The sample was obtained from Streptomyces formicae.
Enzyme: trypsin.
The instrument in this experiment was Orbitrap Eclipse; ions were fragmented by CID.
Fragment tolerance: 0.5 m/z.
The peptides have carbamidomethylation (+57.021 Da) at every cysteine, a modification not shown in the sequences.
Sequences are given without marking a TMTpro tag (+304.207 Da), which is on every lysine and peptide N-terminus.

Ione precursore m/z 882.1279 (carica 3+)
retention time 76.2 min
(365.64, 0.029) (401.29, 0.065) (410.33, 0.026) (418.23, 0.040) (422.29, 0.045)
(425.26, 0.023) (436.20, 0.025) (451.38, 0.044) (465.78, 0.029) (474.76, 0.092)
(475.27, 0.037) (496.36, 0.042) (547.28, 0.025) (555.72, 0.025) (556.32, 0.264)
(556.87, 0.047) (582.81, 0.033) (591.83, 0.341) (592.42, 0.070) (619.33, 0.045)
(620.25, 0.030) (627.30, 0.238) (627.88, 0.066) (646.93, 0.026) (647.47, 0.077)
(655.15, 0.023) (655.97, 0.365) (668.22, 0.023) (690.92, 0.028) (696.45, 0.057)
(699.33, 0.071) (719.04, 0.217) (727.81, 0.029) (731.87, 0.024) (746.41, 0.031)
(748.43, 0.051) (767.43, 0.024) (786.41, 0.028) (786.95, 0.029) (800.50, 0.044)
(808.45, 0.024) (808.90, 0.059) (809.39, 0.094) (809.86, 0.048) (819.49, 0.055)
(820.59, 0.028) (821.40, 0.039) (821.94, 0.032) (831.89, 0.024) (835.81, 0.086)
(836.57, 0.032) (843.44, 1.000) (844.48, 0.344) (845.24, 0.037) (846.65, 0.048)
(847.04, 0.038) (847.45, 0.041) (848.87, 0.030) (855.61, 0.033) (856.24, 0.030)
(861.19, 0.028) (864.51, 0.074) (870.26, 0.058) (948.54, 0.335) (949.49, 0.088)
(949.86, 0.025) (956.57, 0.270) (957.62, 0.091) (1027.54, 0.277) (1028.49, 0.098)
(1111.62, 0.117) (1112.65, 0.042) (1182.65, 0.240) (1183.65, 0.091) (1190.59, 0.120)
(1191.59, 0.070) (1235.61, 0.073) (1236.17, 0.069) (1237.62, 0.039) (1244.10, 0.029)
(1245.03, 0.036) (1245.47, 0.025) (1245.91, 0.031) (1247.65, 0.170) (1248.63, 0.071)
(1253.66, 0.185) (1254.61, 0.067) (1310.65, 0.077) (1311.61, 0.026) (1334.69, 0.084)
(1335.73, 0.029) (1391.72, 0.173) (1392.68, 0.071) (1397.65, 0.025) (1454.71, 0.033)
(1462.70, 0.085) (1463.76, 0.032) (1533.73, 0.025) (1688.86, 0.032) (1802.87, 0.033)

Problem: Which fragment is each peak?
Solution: b1 418.23; y3 425.26; b6^2+ 474.76; y4 496.36; b7^2+ 556.32; b8^2+ 591.83; a3 619.33; b9^2+ or y18-H2O^3+ 627.30; b3 647.47; b10^2+ 655.97; y13^2+ 696.45; b11^2+ 699.33; b12-H2O^2+ 719.04; y14^2+ 731.87; y6 746.41; b4 748.43; y15^2+ 767.43; b13^2+ 809.39; b5 819.49; b5 isotope 820.59; b14-H2O^2+ 835.81; y7 843.44; y7 isotope 844.48; b6 948.54; b6 isotope 949.49; y8 956.57; y8 isotope 957.62; y9 1027.54; y9 isotope 1028.49; b7 1111.62; b7 isotope 1112.65; b8 1182.65; b8 isotope 1183.65; y10 1190.59; y10 isotope 1191.59; y11 1247.65; y11 isotope 1248.63; b9 1253.66; b9 isotope 1254.61; b10 1310.65; b10 isotope 1311.61; y12 1334.69; y12 isotope 1335.73; y13 1391.72; y13 isotope 1392.68; b11 1397.65; b12 1454.71; y14 1462.70; y14 isotope 1463.76; y15 1533.73; b14 1688.86

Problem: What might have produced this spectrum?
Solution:
1. LTQTAEYAAGSGYALPSYALHR (99%)

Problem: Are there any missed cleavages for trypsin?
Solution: None were missed.

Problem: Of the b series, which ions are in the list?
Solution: b1, b3, b4, b5, b6, b7, b8, b9, b10, b11, b12, b13 and b14.

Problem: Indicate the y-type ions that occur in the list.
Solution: y3, y4, y6, y7, y8, y9, y10, y11, y12, y13, y14 and y15.

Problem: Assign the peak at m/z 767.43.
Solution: Assignment for m/z 767.43: y15^2+, i.e. the last 15 residues (AAGSGYALPSYALHR), charge 2+.